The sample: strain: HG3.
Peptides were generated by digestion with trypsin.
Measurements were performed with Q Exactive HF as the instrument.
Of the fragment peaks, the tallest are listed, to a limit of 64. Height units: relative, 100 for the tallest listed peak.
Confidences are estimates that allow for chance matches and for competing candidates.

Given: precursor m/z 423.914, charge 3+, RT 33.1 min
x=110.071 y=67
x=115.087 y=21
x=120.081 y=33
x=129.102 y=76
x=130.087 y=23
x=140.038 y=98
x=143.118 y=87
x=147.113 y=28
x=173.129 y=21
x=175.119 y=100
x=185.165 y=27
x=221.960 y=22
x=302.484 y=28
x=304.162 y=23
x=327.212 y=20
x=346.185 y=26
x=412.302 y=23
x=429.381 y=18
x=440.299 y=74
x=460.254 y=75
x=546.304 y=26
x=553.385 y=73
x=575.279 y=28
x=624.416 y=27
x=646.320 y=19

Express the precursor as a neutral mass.
Subtract 1.00728 from the m/z and multiply the result by 3: 1268.720 Da.

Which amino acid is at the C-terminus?
Arginine, written R.

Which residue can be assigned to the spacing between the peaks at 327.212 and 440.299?
The gap amounts to 113.087; the matching residue is leucine or isoleucine (L/I) at residue mass 113.084.

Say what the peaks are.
{"175.119": "y1 +R", "304.162": "y2 +E", "460.254": "y4 +GV", "575.279": "y5 +D", "646.320": "y6 +A", "327.212": "b3 +RVA", "440.299": "b4 +I", "553.385": "b5 +L", "624.416": "b6 +A", "120.081": "b2-NH3²⁺", "412.302": "a4"}

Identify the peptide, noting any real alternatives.
  RVAILAADGVER, 99%

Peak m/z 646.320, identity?
m/z 646.320: y6, the last 6 residues (ADGVER), charge 1+.

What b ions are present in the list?
b3, b4, b5 and b6.